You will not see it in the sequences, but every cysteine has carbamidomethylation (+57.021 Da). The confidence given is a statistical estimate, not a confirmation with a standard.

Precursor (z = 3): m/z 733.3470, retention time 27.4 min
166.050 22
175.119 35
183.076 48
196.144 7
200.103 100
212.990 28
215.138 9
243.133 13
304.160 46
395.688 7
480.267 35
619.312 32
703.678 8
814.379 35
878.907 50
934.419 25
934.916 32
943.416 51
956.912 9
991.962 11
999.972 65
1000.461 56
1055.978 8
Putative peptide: AQIEETSSDYDREKLQ(deam)ER
Assignment confidence: 0.85
Could also be: -
Mods: deamidation on Q16; Chemical formula: C90H144N26O38; Calculated monoisotopic mass: 2197.0135 Da; Error: +2.6 ppm; Explained intensity: 79%; Backbone bonds with an ion: 8 of 17; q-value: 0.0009; Protein: Chaperonin GroEL (groEL, A0A1I7MYD5); Location: 350-367; Neutral mass: 2197.019 Da; Residues the ladder does not order: A1-Q2, T6-D9, Y10-D11, R12-Q16
Ions assigned:
y1+: 175.12
b2-NH3+: 183.08
b2+: 200.10
int. IE-CO: 215.14
int. IE: 243.13
y2+: 304.16
y7++: 480.27
y9++: 619.31
y13++: 814.38
y14++: 878.91
y15-H2O++: 934.42
y15-NH3++: 934.92
y15++: 943.42
y16++: 999.97

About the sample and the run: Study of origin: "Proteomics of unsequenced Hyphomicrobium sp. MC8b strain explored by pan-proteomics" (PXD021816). Species of origin: Hyphomicrobium sp. MC8b. Proteolysis: trypsin. The instrument was Q Exactive HF.